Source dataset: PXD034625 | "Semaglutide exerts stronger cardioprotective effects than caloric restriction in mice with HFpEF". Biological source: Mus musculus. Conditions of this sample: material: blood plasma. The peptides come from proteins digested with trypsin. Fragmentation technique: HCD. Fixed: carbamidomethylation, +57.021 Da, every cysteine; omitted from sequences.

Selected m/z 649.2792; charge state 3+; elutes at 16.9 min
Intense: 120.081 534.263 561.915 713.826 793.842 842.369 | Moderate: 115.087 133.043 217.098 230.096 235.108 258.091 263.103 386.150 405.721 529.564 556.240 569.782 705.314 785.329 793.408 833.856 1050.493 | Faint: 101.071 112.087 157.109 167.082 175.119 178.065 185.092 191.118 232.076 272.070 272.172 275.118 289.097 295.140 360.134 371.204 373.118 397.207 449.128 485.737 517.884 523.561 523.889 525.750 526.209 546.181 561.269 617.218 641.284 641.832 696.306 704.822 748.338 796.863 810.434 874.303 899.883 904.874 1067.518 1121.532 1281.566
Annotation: y(1) = 175.119, y(2) = 272.172, y(7) = 810.434, y(7)++ = 405.721, y(8)++ = 485.737, y(9) = 1067.518, y(9)++ = 534.263, y(10)++ = 569.782, y(12)++ = 713.826, y(13)++ = 793.842, y(13)+++ = 529.564, y(14)++ = 842.369, y(14)+++ = 561.915, y(15)++ = 899.883, b(2) = 263.103, y(1)-H2O = 157.109, y(7)-NH3 = 793.408, y(7)-NH3++ = 397.207, y(9)-NH3 = 1050.493, y(9)-NH3++ = 525.750, y(10)-NH3 = 1121.532, y(10)-NH3++ = 561.269, y(11)-NH3 = 1281.566, y(11)-NH3++ = 641.284, y(12)-NH3++ = 705.314, y(13)-NH3++ = 785.329, y(14)-NH3++ = 833.856, a(2) = 235.108, internal PC-CO = 230.096, internal CA = 232.076, internal PC = 258.091, internal CQ = 289.097, internal QCA = 360.134, internal DPC = 373.118, internal PCQ = 386.150, internal CQC = 449.128, internal PCQC = 546.181, internal PCQCA = 617.218, immonium Q = 101.071, immonium R-NH3 = 112.087, immonium F = 120.081, immonium C(cam) = 133.043
Candidate: FDPCQCAPCPNNGRPR - firm
Modified residues: only the fixed ones
Chemical formula: C78H120N28O25S3
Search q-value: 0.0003
Source protein: Complement component C6 (C6, E9Q6D8)
Measured neutral mass: 1944.816 Da
Stretches of unproven order: Q5-C6, P10-R14